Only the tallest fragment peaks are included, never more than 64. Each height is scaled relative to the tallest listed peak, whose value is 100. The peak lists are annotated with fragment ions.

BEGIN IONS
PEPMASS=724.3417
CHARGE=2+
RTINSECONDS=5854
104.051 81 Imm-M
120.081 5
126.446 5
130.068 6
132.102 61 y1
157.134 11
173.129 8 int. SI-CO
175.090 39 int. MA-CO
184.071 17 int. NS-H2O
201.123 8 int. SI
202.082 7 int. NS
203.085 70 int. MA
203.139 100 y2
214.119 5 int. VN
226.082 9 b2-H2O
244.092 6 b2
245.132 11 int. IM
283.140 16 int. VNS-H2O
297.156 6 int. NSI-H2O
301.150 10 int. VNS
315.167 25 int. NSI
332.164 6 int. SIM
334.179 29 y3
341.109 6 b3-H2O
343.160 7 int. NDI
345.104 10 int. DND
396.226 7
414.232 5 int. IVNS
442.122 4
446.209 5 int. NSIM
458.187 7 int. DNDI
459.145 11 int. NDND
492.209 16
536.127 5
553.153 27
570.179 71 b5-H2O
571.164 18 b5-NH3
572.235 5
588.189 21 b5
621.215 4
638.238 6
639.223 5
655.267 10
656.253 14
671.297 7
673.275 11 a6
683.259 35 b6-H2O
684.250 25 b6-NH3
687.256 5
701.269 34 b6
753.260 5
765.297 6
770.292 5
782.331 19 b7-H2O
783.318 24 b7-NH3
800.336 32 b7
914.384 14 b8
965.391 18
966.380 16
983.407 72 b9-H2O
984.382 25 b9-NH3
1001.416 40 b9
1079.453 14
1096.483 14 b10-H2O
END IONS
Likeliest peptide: ENDNDIVNSIMAL (confidence 99%)
PTMs: none; Theoretical neutral mass: 1446.6661 Da; Share of listed intensity explained: 83%; Bond coverage: 9 of 12; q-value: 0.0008; Protein: Nascent polypeptide-associated complex subunit alpha (SMACR_01320, A0A8S8ZSP6); Location: 186-198; Organism: Sordaria macrospora; Measured neutral mass: 1446.669 Da; Peptide ends: one end was not made by the enzyme; Residues whose order the peaks leave open: E1-N2, D3-D5

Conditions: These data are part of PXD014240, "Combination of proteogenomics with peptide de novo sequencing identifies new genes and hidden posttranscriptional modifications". organism=Sordaria macrospora. Conditions of this sample: strain: R19027 (wild type); genotype: wild type; genome: PRJNA391581; material: mycelium; time: 7 days; medium: BMM liquid medium; method: trypsin digestion, pH 8. enzyme=trypsin.